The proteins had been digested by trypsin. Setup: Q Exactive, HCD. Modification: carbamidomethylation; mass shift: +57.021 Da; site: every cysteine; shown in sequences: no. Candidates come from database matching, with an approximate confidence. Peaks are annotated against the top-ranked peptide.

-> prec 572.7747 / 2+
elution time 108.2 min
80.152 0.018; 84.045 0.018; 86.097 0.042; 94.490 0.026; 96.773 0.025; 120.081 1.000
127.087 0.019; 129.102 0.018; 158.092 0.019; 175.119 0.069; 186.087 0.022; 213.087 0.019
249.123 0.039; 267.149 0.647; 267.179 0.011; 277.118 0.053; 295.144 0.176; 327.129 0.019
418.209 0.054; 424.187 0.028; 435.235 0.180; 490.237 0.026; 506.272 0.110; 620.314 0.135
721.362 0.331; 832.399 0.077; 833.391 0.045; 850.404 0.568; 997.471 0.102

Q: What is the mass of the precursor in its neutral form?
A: 1143.535 Da [(m/z − 1.00728) × 2].

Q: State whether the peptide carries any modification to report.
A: No reportable modification.

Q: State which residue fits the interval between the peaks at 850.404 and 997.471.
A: Gap of 147.067 observed, consistent with residue mass 147.068 for phenylalanine (F).

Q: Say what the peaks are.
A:
y1: 175.119
y3: 435.235
y4: 506.272
y5: 620.314
y6: 721.362
y7: 850.404
y8: 997.471
b2: 295.144
b3: 424.187
y1-NH3: 158.092
y3-NH3: 418.209
y7-H2O: 832.399
y8-H2O(2+): 490.237
a2: 267.149
internal NA: 186.087
internal FE-CO: 249.123
internal FE: 277.118
imm. E-H2O: 84.045
imm. F: 120.081

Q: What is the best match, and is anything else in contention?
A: FFETNAPYR
Probability correct: 99%

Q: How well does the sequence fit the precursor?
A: The calculated value is m/z 572.7747, and the resulting error is -0.1 ppm.

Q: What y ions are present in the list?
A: y1, y3, y4, y5, y6, y7 and y8.

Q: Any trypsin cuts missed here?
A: No.